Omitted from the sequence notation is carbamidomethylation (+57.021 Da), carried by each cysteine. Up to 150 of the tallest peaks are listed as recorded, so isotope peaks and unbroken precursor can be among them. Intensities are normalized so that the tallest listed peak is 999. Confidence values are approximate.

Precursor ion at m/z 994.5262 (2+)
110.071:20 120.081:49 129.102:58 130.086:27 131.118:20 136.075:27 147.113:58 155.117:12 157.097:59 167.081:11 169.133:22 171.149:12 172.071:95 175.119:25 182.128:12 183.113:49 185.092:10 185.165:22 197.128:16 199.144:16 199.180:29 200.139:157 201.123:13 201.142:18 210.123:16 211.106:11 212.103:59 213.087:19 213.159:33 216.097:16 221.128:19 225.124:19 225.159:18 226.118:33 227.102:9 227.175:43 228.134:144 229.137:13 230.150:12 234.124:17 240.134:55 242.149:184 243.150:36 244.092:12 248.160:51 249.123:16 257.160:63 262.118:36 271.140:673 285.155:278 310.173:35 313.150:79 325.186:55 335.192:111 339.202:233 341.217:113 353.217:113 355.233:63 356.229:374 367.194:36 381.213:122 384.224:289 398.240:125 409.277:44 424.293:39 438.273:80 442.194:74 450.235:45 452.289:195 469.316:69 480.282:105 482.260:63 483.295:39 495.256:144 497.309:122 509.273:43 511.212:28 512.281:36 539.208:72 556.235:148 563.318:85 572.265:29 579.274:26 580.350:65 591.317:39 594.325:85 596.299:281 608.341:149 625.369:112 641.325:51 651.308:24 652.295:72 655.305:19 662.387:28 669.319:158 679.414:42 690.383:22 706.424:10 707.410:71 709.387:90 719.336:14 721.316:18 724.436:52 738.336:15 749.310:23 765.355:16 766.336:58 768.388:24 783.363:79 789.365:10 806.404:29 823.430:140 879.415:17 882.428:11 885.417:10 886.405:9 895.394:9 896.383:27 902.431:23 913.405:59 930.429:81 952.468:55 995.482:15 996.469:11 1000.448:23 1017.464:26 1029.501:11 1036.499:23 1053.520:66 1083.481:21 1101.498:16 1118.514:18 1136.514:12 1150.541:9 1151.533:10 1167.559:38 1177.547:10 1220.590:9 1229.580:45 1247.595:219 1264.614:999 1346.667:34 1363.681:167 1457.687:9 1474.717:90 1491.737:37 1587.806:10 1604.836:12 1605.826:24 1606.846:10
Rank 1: VGNILQVPNTENINFSTK (99%)
Elemental formula: C87H142N24O29
Theoretical neutral mass: 1987.0375 Da
Mass error: +0.2 ppm
Matched intensity: 69%
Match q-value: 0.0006
Order not fixed by the main ion series: V1-G2
Interpreted peaks: 120.081 is immonium F, 129.102 is a2, 130.086 is y1-NH3, 147.113 is y1, 157.097 is b2, 169.133 is internal VP-CO, 172.071 is internal GN, 197.128 is internal VP, 199.180 is internal IL-CO, 200.139 is internal NI-CO, 201.142 is internal NI-CO M+1, 212.103 is internal PN, 216.097 is internal NT, 227.175 is internal IL, 228.134 is internal NI, 229.137 is internal NI M+1, 230.150 is y2-H2O, 234.124 is internal NF-CO, 242.149 is internal LQ, 243.150 is internal LQ M+1, 244.092 is internal EN, 248.160 is y2, 262.118 is internal NF, 271.140 is b3, 285.155 is internal GNI, 313.150 is internal PNT, 325.186 is internal QVP, 335.192 is y3, 341.217 is internal NIL, 355.233 is internal ILQ, 356.229 is a4, 367.194 is b4-NH3, 384.224 is b4, 398.240 is internal GNIL, 438.273 is internal LQVP, 442.194 is internal PNTE, 480.282 is b5-NH3, 482.260 is y4, 497.309 is b5, 556.235 is internal PNTEN, 579.274 is y5-NH3, 596.299 is y5, 608.341 is b6-NH3, 625.369 is b6, 669.319 is internal PNTENI, 706.424 is b7-H2O, 707.410 is b7-NH3, 709.387 is y6, 724.436 is b7, 806.404 is y7-NH3, 823.430 is y7, 952.468 is y8, 1036.499 is y9-NH3, 1053.520 is y9, 1150.541 is y10-NH3, 1167.559 is y10, 1247.595 is y11-NH3, 1264.614 is y11, 1346.667 is y12-NH3, 1363.681 is y12, 1474.717 is y13-NH3, 1491.737 is y13, 1587.806 is y14-NH3, 1604.836 is y14

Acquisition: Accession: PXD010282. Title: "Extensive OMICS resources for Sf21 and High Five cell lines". Organisms in this study: Spodoptera frugiperda and Trichoplusia ni. The sample: strain: Sf21; material: cells; extract: tryptic peptides, high pH reversed-phase prefractionated; method: MaxQuant Andromeda peak list, HCD FTMS. Protease used: trypsin. Charge deconvolution was applied to those fragments whose charge was readable.